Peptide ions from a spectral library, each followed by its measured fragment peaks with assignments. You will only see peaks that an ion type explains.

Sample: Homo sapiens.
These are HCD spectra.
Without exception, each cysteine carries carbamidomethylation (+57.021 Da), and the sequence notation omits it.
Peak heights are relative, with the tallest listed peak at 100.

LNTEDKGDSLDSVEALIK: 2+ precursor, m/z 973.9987
147.113[39] <y1>
201.124[14] <int SL>
228.135[36] <b2>
260.197[47] <y2>
329.183[21] <b3>
373.281[24] <y3>
444.319[35] <y4>
573.262[17] <b5>
573.358[19] <y5>
629.283[27] <b12-H2O(2+)>
638.286[15] <b12(2+)>
678.821[19] <b13-H2O(2+)>
701.347[19] <b6>
743.340[13] <b14-H2O(2+)>
745.393[17] <y14(2+)>
752.343[43] <b14(2+)>
759.468[35] <y7>
778.858[19] <b15-H2O(2+)>
787.863[33] <b15(2+)>
860.437[40] <y16(2+)>
873.394[28] <b8>
874.483[18] <y8>
917.461[22] <y17(2+)>
964.999[38] <precursor-H2O(2+)>
965.495[55] <precursor-NH3(2+)>
1074.612[33] <y10>
1188.540[30] <b11>
1189.630[25] <y11>
1246.656[100] <y12>
1275.580[14] <b12>
1374.734[35] <y13>
1489.781[27] <y14>
1503.685[15] <b14>
1574.727[25] <b15>
1687.801[24] <b16>
Est. probability: 99%